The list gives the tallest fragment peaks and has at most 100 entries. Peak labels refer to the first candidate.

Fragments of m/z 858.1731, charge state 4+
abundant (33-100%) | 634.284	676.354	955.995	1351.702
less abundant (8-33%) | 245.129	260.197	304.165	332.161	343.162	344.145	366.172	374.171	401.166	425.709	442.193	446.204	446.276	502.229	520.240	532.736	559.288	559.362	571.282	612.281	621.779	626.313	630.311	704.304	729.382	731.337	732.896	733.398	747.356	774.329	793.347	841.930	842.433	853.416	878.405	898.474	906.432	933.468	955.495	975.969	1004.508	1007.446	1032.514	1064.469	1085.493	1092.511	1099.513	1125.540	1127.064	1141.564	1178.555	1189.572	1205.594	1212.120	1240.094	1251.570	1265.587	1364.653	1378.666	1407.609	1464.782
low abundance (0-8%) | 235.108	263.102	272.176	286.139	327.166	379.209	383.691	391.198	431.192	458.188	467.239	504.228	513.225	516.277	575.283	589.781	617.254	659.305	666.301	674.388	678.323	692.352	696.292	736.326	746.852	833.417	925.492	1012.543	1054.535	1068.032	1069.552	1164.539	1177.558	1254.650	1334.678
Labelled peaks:
235.108 a2
245.129 int PF
260.197 y2
263.102 b2
286.139 int GLD
304.165 int LW[+31.9898]-CO
332.161 int LW[+31.9898]
343.162 int DIN
344.145 int LDD
366.172 b6^2
374.171 b3-NH3
391.198 b3
401.166 int GLDD
431.192 b7-NH3^2
446.204 int NLW[+31.9898]
446.276 y3
458.188 int DDIN
502.229 b4-H2O
504.228 b8^2
520.240 b4
532.736 b9^2
559.288 int INLW[+31.9898]
559.362 y4
571.282 y9^2
617.254 b5-NH3
634.284 b5
659.305 int PFEGLD
674.388 y5
676.354 y11^2
678.323 int PLSENH
704.304 b12^2
731.337 b6
732.896 y12^2
733.398 y12^2+i
833.417 y13-NH3^2
841.930 y13^2
842.433 y13^2+i
878.405 b7
898.474 y14^2
925.492 y7
955.495 y15^2
955.995 y15^2+i
1007.446 b8
1054.535 y8
1064.469 b9
1069.552 y17^2
1127.064 y18^2
1141.564 y9
1177.558 b10
1212.120 y20^2
1254.650 y10
1334.678 y11-NH3
1351.702 y11
1407.609 b12
1464.782 y12
Best candidate: FDKENPFEGLDDINLW[+31.9898]IPLSENHDIWIK
ID confidence: very likely, 90%
Modifications: dioxidation on W16
Elemental formula: C158H229N37O49
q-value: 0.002
Organism: Homo sapiens
Stretches of unproven order: F1-D2, N22-H23, I27-K28

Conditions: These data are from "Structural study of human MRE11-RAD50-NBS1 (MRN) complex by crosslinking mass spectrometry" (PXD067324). Source species: Homo sapiens. Sample conditions: material: purified recombinant MRN complex with ATM and DNA; strain: Expi293F (expression host); treatment: BS3 crosslinking with 80 bp dsDNA, ATP and ATM; extract: in-gel trypsin digest. Proteolysis: trypsin. The instrument used was Orbitrap Exploris 480. Peaks come from MaxQuant's processed lists, in which most multiply charged fragments are given as 1+.